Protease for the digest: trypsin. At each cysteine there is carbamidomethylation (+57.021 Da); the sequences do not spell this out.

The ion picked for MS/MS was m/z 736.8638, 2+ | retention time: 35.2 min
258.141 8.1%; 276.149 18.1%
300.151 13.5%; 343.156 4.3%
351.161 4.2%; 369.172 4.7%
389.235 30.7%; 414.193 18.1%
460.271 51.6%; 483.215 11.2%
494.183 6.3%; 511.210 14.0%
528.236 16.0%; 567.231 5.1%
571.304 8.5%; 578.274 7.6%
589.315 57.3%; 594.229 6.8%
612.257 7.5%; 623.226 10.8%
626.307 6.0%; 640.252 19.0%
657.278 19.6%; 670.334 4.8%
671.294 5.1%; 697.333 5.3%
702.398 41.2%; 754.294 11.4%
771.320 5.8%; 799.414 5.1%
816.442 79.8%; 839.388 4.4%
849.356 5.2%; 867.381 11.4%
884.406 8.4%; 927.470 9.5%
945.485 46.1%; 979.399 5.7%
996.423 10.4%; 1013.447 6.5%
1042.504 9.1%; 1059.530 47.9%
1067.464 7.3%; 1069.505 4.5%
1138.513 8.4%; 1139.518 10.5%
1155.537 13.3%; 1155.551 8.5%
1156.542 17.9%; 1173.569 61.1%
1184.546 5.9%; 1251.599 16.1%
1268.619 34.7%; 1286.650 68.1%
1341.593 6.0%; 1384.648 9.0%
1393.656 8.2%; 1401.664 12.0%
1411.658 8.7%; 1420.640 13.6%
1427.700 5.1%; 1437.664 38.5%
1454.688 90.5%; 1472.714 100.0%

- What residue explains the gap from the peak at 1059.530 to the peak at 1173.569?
  Between the peaks lies a gap of 114.039, matching asparagine (N), for which the residue mass is 114.043.

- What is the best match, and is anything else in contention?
  * ADLNNENLEALEK	very high, 99%

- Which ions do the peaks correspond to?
    276.149 y2 +EK
  389.235 y3 +L
  460.271 y4 +A
  589.315 y5 +E
  702.398 y6 +L
  816.442 y7 +N
  945.485 y8 +E
  1059.530 y9 +N
  1173.569 y10 +N
  1286.650 y11 +L
  1401.664 y12 +D
  300.151 b3 +ADL
  414.193 b4 +N
  528.236 b5 +N
  657.278 b6 +E
  771.320 b7 +N
  884.406 b8 +L
  1013.447 b9 +E
  258.141 y2-H2O
  571.304 y5-H2O
  799.414 y7-NH3
  927.470 y8-H2O
  1042.504 y9-NH3
  1155.551 y10-H2O
  1156.542 y10-NH3
  578.274 y10-H2O(2+)
  1268.619 y11-H2O
  1384.648 y12-NH3
  511.210 b5-NH3
  640.252 b6-NH3
  754.294 b7-NH3
  867.381 b8-NH3
  996.423 b9-NH3
  1067.464 b10-NH3
  1472.714 precursor
  343.156 int. DLN